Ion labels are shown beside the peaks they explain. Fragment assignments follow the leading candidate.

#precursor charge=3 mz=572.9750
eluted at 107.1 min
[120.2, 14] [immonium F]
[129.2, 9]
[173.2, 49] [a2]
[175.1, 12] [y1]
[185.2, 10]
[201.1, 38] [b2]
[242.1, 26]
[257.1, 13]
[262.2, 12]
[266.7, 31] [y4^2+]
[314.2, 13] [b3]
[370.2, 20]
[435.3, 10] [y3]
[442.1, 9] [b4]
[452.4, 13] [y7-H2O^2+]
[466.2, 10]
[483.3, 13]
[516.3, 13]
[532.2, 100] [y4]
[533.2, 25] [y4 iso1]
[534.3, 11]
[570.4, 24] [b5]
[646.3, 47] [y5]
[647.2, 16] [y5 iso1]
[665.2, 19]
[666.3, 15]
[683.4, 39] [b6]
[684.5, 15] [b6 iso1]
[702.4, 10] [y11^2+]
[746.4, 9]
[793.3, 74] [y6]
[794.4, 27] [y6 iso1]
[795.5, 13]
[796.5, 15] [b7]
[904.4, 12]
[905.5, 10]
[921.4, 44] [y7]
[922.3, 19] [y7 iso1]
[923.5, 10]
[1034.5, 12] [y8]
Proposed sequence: SLIQQLLQFNPMER
Probability: 0.99
Other possibilities: none close
Modified residues: none; Formula: C76H125N21O22S; Theoretical neutral mass: 1715.9029 Da; Explained intensity: 74%; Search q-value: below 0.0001; Taxon: Mus musculus; Measured neutral mass: 1715.903 Da; Residues the ladder does not order: S1-L2, M12-E13

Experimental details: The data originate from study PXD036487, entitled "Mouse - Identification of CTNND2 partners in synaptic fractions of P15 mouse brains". Source organism: Mus musculus. Proteins were cut into peptides with trypsin. The mass spectrometer used was Orbitrap Fusion, with HCD as the fragmentation method. Fragment tolerance: 0.5 m/z.